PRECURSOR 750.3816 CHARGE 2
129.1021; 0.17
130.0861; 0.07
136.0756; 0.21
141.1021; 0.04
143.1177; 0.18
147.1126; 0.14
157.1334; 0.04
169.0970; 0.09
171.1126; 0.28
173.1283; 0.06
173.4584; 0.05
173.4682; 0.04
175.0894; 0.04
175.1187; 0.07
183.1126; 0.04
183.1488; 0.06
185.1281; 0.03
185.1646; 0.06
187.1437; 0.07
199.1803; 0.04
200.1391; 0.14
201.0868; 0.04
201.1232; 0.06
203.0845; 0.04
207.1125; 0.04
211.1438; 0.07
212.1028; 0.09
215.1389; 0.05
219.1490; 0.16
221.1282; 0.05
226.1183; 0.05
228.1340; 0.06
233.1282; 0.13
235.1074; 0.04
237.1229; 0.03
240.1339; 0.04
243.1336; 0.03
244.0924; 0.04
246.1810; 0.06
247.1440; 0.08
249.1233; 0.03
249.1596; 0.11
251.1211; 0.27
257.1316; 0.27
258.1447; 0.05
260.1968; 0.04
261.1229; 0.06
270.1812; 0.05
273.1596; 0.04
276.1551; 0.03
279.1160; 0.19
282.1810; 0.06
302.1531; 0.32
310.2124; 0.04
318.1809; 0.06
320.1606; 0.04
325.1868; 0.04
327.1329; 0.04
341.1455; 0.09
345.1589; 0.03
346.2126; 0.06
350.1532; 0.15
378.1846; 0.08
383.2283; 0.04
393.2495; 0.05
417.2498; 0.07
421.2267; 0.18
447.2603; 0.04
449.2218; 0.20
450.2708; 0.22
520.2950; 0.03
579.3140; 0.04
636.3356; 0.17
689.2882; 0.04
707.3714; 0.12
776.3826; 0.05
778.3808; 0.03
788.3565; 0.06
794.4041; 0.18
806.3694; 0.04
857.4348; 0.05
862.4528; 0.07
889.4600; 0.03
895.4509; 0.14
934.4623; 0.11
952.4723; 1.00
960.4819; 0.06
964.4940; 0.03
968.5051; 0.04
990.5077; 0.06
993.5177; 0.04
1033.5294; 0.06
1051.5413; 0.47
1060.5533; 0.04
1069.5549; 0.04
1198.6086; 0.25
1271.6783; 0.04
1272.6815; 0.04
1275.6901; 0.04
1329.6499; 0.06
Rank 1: VAMFVGTSAGEGFVK
Confidence in the match: firm, 99%
PTMs: none | Calculated mass: 1498.7490 Da | Mass error: -0.2 ppm | Intensity explained: 59% | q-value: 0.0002 | Neutral mass: 1498.749 Da
Fragment ions:
- y1-H2O, 129.1021
- y1-NH3, 130.0861
- a2, 143.1177
- y1, 147.1126
- b2, 171.1126
- int(AM-CO), 175.0894
- int(AM), 203.0845
- int(FV-CO), 219.1490
- int(VGT-H2O), 240.1339
- int(GEG), 244.0924
- y2, 246.1810
- int(FV), 247.1440
- int(MF-CO), 251.1211
- int(VGT), 258.1447
- int(MF), 279.1160
- b3, 302.1531
- int(AMF), 350.1532
- int(MFV), 378.1846
- y3, 393.2495
- a4, 421.2267
- b4, 449.2218
- y4, 450.2708
- y5, 579.3140
- y6, 636.3356
- y7, 707.3714
- y8, 794.4041
- y9, 895.4509
- y10-H2O, 934.4623
- y10, 952.4723
- y11-H2O, 1033.5294
- y11, 1051.5413
- y12, 1198.6086
- y13, 1329.6499

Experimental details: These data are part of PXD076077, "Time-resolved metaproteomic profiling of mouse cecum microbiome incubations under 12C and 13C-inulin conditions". Protein digestion was performed with trypsin. Fragmentation was carried out by HCD, with Orbitrap Fusion as the instrument.